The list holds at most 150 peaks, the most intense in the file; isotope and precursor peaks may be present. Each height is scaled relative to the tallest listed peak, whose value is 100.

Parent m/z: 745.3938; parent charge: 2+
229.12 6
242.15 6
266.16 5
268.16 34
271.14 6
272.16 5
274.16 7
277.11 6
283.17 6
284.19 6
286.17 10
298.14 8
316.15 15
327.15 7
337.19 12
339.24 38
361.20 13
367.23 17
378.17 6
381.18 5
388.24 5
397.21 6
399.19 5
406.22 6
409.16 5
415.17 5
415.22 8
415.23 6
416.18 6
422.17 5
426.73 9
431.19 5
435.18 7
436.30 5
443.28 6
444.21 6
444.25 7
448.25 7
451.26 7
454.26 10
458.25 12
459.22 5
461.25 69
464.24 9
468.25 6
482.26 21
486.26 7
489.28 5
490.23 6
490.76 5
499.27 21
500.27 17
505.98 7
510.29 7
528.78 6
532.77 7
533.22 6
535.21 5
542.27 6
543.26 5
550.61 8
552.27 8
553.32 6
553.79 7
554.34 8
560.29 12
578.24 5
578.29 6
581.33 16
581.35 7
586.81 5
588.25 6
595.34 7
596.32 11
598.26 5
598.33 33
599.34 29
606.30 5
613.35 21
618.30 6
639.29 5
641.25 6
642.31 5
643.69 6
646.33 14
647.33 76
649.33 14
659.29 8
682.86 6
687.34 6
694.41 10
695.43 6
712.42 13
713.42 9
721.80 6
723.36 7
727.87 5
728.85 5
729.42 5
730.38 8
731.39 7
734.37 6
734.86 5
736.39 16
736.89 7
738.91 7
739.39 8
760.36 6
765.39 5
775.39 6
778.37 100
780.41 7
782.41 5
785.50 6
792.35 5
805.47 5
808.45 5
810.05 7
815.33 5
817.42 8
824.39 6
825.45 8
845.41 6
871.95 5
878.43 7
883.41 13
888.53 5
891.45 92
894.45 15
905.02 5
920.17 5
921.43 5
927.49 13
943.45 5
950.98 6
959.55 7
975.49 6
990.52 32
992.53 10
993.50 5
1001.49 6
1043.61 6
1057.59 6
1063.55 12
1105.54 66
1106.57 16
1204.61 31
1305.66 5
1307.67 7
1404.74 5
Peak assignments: b3-H2O 268.16, internal ATV 272.16, b3 286.17, b4-H2O 367.23, y6-NH3²⁺ 381.18, internal TVDV 415.22, y4 461.25, b5-H2O 482.26, b6-H2O 581.33, y5 647.33, b7-H2O 694.41, b7 712.42, b7 M+1 713.42, parent-H2O²⁺ 736.39, parent-H2O²⁺ M+1 736.89, y6-H2O 760.36, y6 778.37, b8-H2O 825.45, y7 891.45, y8 990.52, y9 1105.54, y10 1204.61, y11 1305.66
Hits: {"IATVDVLMWTQGR": "high"}
Mods: none; Mass error: -1.9 ppm; Backbone bonds with an ion: 8 of 12; Protein match: PaaI thioesterase family protein (CCNA_03679, A0A0H3CC74); Species: Caulobacter vibrioides; Order not fixed by the main ion series: I1-A2, T10-R13

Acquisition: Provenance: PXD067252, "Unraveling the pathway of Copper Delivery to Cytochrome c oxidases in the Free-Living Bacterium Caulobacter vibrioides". The sample originates from Caulobacter vibrioides NA1000. Proteolytic enzyme: trypsin. Data were collected on timsTOF Pro.